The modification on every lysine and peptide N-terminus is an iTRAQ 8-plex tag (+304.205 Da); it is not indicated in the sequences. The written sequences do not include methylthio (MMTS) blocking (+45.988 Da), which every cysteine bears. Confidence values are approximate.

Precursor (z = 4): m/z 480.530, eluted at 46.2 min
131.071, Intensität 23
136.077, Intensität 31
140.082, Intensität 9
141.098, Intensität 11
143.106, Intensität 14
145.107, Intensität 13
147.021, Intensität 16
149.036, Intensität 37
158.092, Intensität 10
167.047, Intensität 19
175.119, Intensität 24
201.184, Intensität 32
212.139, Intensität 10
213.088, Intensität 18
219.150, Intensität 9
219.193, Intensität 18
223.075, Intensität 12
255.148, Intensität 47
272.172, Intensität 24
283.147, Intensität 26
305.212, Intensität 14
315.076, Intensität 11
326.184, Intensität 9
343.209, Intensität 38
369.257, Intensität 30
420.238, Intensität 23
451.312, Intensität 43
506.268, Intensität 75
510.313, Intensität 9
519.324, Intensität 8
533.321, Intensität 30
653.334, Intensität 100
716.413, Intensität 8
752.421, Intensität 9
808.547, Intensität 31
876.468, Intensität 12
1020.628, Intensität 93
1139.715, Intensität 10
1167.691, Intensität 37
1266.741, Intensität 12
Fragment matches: y5 at 653.334 | b4 at 1020.628 | y4 at 506.268 | y2-NH3 at 255.148 | y3 at 343.209 | b5 at 1167.691 | imm. Y at 136.077 | b2 at 808.547 | b1++ at 369.257 | y2 at 272.172 | y1 at 175.119 | internal PD at 213.088 | whole tag at 305.212 | y1-NH3 at 158.092 | y6 at 752.421 | y3-NH3 at 326.184
Proposed sequence: KAPDFVFYAPR, 99%
Mods: only the fixed ones; Formula: C78[13C]14H139N21[15N]2O21; Calculated mass: 1918.0926 Da; Share of listed intensity explained: 59%; Observed mass: 1918.091 Da

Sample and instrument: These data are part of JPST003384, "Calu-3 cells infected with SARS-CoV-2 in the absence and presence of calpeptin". Origin (species): Homo sapiens. The sample: strain: Calu-3; material: cells. Proteins were subjected to digestion with trypsin. The instrument was TripleTOF 5600.